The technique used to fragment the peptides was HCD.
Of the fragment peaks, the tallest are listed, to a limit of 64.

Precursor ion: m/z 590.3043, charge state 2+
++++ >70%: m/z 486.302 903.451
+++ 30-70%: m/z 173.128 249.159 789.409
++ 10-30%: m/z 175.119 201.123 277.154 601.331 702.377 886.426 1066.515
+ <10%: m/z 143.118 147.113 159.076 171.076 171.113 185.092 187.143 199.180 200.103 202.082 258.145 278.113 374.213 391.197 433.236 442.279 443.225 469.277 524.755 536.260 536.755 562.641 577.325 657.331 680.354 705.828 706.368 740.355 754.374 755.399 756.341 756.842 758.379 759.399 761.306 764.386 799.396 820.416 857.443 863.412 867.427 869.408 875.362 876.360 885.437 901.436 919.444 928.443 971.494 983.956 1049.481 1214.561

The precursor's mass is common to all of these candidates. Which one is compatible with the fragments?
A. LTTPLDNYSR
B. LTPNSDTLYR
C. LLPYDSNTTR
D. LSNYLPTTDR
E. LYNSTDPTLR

E, peptide LYNSTDPTLR. Per candidate, the matched b and y ions number 3 for A, 3 for B, 2 for C, 6 for D and 9 for E.

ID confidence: 0.99
Explained peaks: 175.119 (y1), 486.302 (y4), 601.331 (y5), 702.377 (y6), 789.409 (y7), 903.451 (y8), 1066.515 (y9), 277.154 (b2), 391.197 (b3), 469.277 (y4-NH3), 885.437 (y8-H2O), 886.426 (y8-NH3), 443.225 (y8-H2O++), 1049.481 (y9-NH3), 524.755 (y9-H2O++), 249.159 (a2), 202.082 (internal-NS), 278.113 (internal-YN)